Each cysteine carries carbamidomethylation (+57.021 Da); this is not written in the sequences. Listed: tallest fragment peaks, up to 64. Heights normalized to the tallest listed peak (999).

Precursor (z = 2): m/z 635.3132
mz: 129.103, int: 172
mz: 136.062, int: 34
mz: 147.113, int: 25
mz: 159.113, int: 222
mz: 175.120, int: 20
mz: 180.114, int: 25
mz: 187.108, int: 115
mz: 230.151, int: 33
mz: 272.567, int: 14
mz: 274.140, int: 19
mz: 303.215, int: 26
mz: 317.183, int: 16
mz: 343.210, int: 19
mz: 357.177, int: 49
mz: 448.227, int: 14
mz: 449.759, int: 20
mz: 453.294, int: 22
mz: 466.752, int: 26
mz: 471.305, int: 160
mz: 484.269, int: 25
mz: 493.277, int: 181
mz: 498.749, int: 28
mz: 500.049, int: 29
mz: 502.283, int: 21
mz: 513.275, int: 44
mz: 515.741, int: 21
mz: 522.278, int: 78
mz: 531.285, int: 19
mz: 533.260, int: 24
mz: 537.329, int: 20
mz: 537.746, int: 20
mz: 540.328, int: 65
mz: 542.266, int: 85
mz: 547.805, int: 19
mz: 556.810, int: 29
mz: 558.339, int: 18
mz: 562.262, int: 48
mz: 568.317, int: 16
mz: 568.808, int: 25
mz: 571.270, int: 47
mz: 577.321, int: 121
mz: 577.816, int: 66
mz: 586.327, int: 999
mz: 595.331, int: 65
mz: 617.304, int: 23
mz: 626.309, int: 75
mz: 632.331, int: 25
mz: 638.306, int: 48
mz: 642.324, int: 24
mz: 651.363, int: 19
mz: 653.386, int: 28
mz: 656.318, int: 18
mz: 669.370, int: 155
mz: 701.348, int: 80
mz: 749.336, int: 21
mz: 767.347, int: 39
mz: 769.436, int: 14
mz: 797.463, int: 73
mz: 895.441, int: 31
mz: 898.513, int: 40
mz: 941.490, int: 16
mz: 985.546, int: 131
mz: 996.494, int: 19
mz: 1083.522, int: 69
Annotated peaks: -
Ranking: no peptide assigned

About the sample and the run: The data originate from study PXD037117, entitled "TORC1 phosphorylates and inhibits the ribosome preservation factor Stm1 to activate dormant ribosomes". Organisms in this study: Saccharomyces cerevisiae and Homo sapiens. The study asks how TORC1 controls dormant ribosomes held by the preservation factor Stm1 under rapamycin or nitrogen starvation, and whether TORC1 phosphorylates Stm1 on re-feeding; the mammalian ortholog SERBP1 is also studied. Conditions of this sample: extract: phosphopeptides (Fe(III)-IMAC enrichment). Data acquired on Orbitrap Fusion Lumos.